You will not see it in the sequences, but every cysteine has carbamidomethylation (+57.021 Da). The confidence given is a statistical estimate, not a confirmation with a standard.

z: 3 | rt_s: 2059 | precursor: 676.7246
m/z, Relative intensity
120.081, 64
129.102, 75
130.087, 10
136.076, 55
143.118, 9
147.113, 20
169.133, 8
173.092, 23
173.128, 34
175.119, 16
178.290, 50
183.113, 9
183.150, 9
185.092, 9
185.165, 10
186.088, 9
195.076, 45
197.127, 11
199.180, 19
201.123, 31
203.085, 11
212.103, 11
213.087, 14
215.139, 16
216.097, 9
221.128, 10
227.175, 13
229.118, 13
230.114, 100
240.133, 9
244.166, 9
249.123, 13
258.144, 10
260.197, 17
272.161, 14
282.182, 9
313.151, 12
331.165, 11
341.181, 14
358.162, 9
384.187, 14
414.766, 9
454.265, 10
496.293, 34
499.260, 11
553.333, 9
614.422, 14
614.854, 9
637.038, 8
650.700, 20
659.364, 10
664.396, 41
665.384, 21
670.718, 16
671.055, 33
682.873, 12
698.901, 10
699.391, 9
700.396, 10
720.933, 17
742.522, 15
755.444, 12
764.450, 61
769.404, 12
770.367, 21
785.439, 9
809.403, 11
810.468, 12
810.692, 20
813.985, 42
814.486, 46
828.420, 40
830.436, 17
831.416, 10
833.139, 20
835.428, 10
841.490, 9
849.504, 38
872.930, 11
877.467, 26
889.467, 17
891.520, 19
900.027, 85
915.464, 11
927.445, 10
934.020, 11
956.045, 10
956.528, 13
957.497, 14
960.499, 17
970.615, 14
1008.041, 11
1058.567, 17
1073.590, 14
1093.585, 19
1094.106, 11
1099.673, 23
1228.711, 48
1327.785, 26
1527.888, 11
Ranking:
1) TQTAVSIVEEDLKLLQLK (high, 99%)
Formula: C90H158N22O30
Theoretical neutral mass: 2027.1514 Da
Explained intensity: 45%
Bond coverage: 13 of 17
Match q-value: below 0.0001
Neutral mass: 2027.152 Da
What each peak is: y1-H2O at 129.102 | y1-NH3 at 130.087 | y1 at 147.113 | b2-H2O at 212.103 | b2-NH3 at 213.087 | b2 at 230.114 | int(AVS-H2O) at 240.133 | int(AVS) at 258.144 | y2 at 260.197 | int(TAV) at 272.161 | b3-H2O at 313.151 | b3 at 331.165 | int(VEE) at 358.162 | b4-H2O at 384.187 | y5 at 614.422 | y10++ at 614.854 | y11++ at 664.396 | parent-H2O+++ at 670.718 | parent-NH3+++ at 671.055 | y12++ at 720.933 | y6 at 742.522 | y13-H2O++ at 755.444 | y13++ at 764.450 | y14++ at 813.985 | y14++ M+1 at 814.486 | y15++ at 849.504 | y16-NH3++ at 891.520 | y16++ at 900.027 | y8 at 970.615 | y9 at 1099.673 | y10 at 1228.711 | y11 at 1327.785 | y13 at 1527.888

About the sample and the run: Organism(s): Mus musculus. Sample details: material: chromatoid body from testis; genotype: Smg6 germ-cell conditional knockout (Ngn3-Cre); extract: DDX4 immunoprecipitation (chromatoid body isolation). Cleaved with trypsin. Fragmentation by HCD; spectra measured on LTQ Orbitrap Elite.